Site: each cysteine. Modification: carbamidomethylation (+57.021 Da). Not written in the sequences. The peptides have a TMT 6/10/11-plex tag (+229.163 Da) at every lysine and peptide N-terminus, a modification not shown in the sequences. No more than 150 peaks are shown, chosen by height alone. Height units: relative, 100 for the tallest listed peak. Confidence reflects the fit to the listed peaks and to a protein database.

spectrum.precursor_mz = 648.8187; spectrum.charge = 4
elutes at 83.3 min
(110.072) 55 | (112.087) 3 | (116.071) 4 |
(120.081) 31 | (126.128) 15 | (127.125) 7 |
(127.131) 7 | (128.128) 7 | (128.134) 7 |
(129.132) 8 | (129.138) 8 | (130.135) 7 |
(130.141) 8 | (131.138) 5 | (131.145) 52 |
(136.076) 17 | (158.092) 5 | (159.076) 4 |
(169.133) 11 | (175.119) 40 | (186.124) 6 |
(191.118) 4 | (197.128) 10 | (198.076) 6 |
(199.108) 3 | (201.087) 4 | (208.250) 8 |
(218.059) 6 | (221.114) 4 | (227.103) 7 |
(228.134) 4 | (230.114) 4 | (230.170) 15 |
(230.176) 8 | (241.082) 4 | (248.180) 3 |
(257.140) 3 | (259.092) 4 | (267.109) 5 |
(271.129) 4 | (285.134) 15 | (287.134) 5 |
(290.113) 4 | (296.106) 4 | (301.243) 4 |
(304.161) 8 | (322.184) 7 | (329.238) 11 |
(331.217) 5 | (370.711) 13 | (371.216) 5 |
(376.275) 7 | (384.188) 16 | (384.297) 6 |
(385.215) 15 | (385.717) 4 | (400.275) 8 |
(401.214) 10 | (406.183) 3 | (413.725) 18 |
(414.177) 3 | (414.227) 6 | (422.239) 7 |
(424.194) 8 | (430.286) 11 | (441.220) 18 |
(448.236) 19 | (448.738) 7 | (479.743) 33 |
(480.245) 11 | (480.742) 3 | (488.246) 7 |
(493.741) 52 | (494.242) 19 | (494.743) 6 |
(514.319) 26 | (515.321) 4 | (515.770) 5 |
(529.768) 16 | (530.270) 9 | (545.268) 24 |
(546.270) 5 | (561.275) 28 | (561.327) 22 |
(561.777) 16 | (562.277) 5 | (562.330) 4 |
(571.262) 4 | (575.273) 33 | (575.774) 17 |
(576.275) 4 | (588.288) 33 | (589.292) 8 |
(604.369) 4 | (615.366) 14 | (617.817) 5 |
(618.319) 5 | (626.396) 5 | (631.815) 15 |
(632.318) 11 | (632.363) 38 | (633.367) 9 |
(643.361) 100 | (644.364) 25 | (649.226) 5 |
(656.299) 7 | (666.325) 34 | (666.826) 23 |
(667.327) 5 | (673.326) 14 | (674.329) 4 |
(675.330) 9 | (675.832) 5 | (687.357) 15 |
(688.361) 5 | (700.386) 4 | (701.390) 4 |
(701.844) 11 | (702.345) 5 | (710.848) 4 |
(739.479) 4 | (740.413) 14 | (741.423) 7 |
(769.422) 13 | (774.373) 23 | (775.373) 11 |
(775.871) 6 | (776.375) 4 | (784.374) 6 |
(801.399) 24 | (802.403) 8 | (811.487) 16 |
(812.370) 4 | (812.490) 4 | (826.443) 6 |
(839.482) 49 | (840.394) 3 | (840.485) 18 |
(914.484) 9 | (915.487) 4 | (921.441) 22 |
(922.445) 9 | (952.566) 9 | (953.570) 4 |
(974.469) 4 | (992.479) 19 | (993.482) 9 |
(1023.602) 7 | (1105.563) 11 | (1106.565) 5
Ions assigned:
y1 +R 175.119
y2 +E 304.161
y3 +H 441.220
y3(2+) 221.114
y4 +F 588.288
y5 +V 687.357
y6 +N 801.399
y7 +L 914.484
b1 +T 331.217
b2 +V 430.286
b3 +M 561.327
b4 +A 632.363
b5 +H 769.422
b5(2+) 385.215
b6 +G 826.443
b6(2+) 413.725
b7(2+) +C 493.741
b8(2+) +Y 575.273
b9(2+) +L 631.815
b10(2+) +S 675.330
b11(2+) +A 710.848
y1-17 158.092
y2-17 287.134
y3-17 424.194
y4-17 571.262
y6-17 784.374
b10-18(2+) 666.325
b11-18(2+) 701.844
a4 604.369
a5 741.423
internal SA 159.076
internal AE 201.087
internal GC 218.059
internal LN 228.134
internal EE-18 241.082
internal FH-28 257.140
internal EE 259.092
internal HE 267.109
internal FH 285.134
internal FHE 414.177
imm. H 110.072
imm. R-17 112.087
imm. F 120.081
imm. Y 136.076
tag ion 230.170
reporter 126.128
reporter 127.125
reporter 127.131
reporter 128.128
reporter 128.134
reporter 129.132
reporter 129.138
reporter 130.135
reporter 130.141
reporter 131.138
reporter 131.145
b5(2+) 13C 385.717
b6(2+) 13C 414.227
b7(2+) 13C 494.242
b7(2+) 13C2 494.743
b3 13C 562.330
b8(2+) 13C 575.774
b8(2+) 13C2 576.275
y4 13C 589.292
b9(2+) 13C 632.318
b4 13C 633.367
b10-18(2+) 13C 666.826
b10-18(2+) 13C2 667.327
b10(2+) 13C 675.832
y5 13C 688.361
b11-18(2+) 13C 702.345
y6 13C 802.403
y7 13C 915.487
Interpretation: TVMAHGCYLSAEELNVFHER
Confidence: 99%
Modifications: only the fixed ones; Molecular formula: C110[13C]4H175N30[15N]O34S2; Calculated monoisotopic mass: 2591.2464 Da; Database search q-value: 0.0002; Protein: Guanine deaminase (GDA, Q9Y2T3); Measured neutral mass: 2591.246 Da; Residues whose order the peaks leave open: none

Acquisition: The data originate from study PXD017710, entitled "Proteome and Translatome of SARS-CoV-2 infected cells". Sample: Homo sapiens. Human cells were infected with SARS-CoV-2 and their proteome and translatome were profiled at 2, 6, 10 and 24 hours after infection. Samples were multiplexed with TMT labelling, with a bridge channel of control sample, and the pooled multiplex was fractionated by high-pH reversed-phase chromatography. Conditions of this sample: run type: fraction series; material: cells; fraction: 4. For digestion, trypsin was used. Instrument = Q Exactive HF; fragmentation = HCD.